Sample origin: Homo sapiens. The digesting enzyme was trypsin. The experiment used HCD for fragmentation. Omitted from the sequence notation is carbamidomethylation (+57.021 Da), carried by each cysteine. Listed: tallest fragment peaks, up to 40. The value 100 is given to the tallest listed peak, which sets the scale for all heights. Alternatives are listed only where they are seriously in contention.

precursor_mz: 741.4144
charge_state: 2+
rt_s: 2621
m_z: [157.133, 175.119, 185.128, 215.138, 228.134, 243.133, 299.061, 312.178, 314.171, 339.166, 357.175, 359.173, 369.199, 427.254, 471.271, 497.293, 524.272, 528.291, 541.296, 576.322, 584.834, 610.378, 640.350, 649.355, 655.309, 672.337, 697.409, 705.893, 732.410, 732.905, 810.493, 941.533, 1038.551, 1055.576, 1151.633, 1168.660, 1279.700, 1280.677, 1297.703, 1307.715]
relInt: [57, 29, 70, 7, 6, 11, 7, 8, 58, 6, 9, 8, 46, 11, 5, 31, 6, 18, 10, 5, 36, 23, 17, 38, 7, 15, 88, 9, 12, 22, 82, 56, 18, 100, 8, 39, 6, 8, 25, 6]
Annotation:
1055.576  y9
697.409  y6
810.493  y7
185.128  b2
314.171  b3
157.133  a2
941.533  y8
369.199  y3
1168.660  y10
649.355  y11++
584.834  y10++
497.293  y4
175.119  y1
1297.703  y11
610.378  y5
732.905  parent-NH3++
528.291  y9++
1038.551  y9-NH3
640.350  y11-H2O++
672.337  b6
732.410  parent-H2O++
427.254  b4
243.133  internal-LE
541.296  b5
705.893  y12++
357.175  internal-ELN
312.178  y2
1280.677  y11-NH3
1151.633  y10-NH3
359.173  internal-LNM
655.309  b6-NH3
215.138  internal-LE-CO
339.166  internal-ELN-H2O
228.134  internal-LN
524.272  b5-NH3
1307.715  b12
1279.700  y11-H2O
471.271  y8++
576.322  y10-NH3++
Call: ALELNMLSLKGHR 0.99
Modifications: none
Chemical formula: C64H112N20O18S
Intensity explained: 99%
Source protein: Phosphoserine aminotransferase (PSAT1, Q9Y617)
Position in protein: 324-336
Species: Homo sapiens